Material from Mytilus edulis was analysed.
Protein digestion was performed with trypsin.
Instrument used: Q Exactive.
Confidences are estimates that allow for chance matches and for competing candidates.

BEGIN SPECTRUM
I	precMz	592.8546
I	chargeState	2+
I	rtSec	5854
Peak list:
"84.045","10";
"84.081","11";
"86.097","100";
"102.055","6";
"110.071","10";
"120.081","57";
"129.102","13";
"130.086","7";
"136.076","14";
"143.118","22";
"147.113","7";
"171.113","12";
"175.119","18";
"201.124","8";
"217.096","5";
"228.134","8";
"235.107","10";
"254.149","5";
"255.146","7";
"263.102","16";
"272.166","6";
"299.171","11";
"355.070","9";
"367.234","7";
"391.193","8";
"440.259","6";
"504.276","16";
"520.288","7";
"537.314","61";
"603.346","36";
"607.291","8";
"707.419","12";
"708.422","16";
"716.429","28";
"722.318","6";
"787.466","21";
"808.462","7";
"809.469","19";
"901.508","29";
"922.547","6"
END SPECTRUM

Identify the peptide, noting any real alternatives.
{"GLLNAIVISER": "high"}

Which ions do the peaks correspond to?
84.045 is imm(E-18), 86.097 is imm(L/I), 102.055 is imm(E), 143.118 is a2, 171.113 is b2, 175.119 is y1, 201.124 is internal IS, 228.134 is internal LN, 299.171 is internal LNA, 391.193 is y3, 504.276 is y4, 603.346 is y5, 716.429 is y6, 787.466 is y7, 901.508 is y8
Probable co-eluting peptide: FDLTGIPPAPR (2+), giving 263.102 is b2, 440.259 is y4, 537.314 is y5, 707.419 is y7, 808.462 is y8